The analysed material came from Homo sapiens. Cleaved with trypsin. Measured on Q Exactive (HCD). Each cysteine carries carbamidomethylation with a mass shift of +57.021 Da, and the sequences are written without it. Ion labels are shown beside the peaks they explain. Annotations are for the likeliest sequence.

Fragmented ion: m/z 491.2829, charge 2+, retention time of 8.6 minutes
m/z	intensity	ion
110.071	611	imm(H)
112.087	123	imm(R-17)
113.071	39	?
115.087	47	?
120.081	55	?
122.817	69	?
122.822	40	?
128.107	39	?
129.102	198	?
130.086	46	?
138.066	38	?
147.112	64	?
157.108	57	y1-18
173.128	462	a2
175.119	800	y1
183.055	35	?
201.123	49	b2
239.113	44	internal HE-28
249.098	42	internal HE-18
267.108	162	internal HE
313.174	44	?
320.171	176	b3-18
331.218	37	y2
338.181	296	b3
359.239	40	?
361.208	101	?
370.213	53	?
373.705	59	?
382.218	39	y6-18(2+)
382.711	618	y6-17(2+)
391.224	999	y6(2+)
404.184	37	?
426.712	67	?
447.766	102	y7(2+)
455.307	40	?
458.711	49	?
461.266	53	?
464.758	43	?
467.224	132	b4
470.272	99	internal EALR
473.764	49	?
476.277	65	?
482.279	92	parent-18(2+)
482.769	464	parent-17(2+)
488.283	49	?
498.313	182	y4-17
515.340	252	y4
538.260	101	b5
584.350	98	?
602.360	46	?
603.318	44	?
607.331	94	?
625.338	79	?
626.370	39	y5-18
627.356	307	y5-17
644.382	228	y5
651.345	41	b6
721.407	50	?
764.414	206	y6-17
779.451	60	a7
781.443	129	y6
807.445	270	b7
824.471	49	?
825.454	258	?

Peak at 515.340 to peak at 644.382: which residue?
They sit 129.042 apart, and that matches glutamate (E) (residue mass 129.043).

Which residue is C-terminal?
Arginine (R).

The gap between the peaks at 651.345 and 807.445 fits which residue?
Measured gap 156.100 versus residue mass 156.101: a match to arginine (R).

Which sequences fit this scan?
SIHEALRR - 99%

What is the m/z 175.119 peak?
Peak at m/z 175.119, assigned y1: the last residue (R), charge 1+.